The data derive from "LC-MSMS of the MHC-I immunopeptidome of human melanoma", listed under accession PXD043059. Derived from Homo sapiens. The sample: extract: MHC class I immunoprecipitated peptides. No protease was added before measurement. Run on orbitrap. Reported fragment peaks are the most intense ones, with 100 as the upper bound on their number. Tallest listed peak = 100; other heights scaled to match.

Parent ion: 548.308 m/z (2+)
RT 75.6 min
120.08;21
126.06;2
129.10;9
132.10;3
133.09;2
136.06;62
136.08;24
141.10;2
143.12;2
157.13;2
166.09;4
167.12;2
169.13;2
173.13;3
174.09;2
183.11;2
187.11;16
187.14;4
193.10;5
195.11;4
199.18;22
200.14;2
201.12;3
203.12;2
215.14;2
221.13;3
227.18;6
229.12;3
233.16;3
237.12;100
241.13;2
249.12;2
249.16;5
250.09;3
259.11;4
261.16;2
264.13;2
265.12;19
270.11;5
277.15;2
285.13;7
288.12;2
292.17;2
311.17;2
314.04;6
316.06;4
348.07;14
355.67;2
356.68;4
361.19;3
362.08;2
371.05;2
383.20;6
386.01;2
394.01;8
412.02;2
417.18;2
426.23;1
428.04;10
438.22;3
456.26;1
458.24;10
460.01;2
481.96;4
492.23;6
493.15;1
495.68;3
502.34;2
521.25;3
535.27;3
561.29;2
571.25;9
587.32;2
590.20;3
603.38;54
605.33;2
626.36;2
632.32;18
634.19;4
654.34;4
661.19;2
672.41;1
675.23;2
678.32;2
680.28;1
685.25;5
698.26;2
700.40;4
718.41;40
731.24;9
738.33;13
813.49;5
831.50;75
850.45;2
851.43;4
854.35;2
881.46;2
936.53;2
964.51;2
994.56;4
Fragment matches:
mz,ion
132.10,y1
136.08,imm(Y)
187.14,int TL-CO
201.12,int LD-CO
215.14,int TL
227.18,y2-H2O
229.12,int LD
237.12,a2
249.16,int YL-CO
265.12,b2
277.15,int YL
502.34,y4
603.38,y5
700.40,y6-H2O
718.41,y6
813.49,y7-H2O
831.50,y7
851.43,b7
964.51,b8
994.56,y8
Match: TYLDTRTLL - 99%
Molecular formula: C49H82N12O16; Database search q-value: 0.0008; Residues the ladder does not order: R6-T7